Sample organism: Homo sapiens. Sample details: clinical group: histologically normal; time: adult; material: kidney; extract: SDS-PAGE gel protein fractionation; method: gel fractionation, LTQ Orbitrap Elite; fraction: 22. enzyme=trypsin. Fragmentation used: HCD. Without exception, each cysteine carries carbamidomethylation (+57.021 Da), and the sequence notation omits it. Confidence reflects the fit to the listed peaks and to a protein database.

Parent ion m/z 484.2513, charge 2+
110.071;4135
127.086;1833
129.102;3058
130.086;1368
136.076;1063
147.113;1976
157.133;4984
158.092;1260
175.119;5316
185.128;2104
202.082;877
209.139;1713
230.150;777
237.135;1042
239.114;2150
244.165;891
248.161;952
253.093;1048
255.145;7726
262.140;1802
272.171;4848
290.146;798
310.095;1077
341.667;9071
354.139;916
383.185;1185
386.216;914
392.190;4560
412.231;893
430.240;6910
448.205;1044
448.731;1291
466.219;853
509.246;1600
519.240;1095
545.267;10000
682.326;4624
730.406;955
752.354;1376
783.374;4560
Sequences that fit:
1) ALTHN[Deamidated]GTPR (firm, 99%)
PTMs: deamidation on N5
Molecular formula: C40H66N14O14
Calculated mass: 966.4883 Da
Precursor error: -0.3 ppm
Explained intensity: 74%
Backbone bonds with an ion: 7 of 8
Taxon: Homo sapiens
Fragment assignments: Imm-H (110.071) | a(2) (157.133) | y(1)-NH3 (158.092) | y(1) (175.119) | b(2) (185.128) | int(TH) (239.114) | int(HN[Deamidated]) (253.093) | y(2)-NH3 (255.145) | y(2) (272.171) | y(6)++ (341.667) | int(THN[Deamidated]) (354.139) | y(7)-H2O++ (383.185) | y(7)++ (392.190) | y(4)-H2O (412.231) | y(4) (430.240) | y(8)++ (448.731) | y(5) (545.267) | y(6) (682.326) | y(7) (783.374)